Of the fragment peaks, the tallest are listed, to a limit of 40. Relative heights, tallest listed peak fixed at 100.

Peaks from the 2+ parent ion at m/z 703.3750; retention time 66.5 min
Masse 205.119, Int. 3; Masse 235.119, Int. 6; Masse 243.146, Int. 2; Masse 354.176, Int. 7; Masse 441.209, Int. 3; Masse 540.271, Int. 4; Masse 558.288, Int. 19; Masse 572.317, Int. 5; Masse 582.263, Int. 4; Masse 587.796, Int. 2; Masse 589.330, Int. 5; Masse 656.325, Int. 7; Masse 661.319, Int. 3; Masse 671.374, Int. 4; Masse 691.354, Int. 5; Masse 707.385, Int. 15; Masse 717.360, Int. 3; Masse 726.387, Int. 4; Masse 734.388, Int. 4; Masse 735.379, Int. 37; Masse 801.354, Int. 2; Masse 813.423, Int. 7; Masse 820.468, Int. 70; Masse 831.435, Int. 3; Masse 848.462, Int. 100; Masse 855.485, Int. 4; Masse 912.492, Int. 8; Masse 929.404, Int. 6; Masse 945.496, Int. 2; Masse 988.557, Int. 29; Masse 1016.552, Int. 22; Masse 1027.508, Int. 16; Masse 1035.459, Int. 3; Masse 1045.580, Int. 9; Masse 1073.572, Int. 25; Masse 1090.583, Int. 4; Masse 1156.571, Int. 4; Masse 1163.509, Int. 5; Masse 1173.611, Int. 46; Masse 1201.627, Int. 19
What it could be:
#1 SRNITYLPAGQSV [high]
Modified residues: none
Molecular formula: C61H100N18O20
Matched intensity: 71%
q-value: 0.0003
Protein match: Prohibitin 1 (Phb1, P67778)
Organism: Mus musculus
Neutral mass: 1404.735 Da
Specificity: one end was not made by the enzyme
Marked peaks: {"y(2)": 205.119, "y(6)": 558.288, "y(7)": 671.374, "b(5)": 572.317, "b(6)": 735.379, "b(7)": 848.462, "b(9)": 1016.552, "b(10)": 1073.572, "b(11)": 1201.627, "b(6)-H2O": 717.360, "b(7)-NH3": 831.435, "a(6)": 707.385, "a(7)": 820.468, "a(9)": 988.557, "a(10)": 1045.580, "internal PAGQ": 354.176, "internal PAGQS": 441.209}

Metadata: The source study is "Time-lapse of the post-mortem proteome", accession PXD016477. organism=Mus musculus. The sample: strain: CBB6F1; material: mandible (dentary); genotype: wild type; treatment: post-mortem at 21 °C; time: 24 h post-mortem. Protein digestion was performed with trypsin. Acquired on Q Exactive.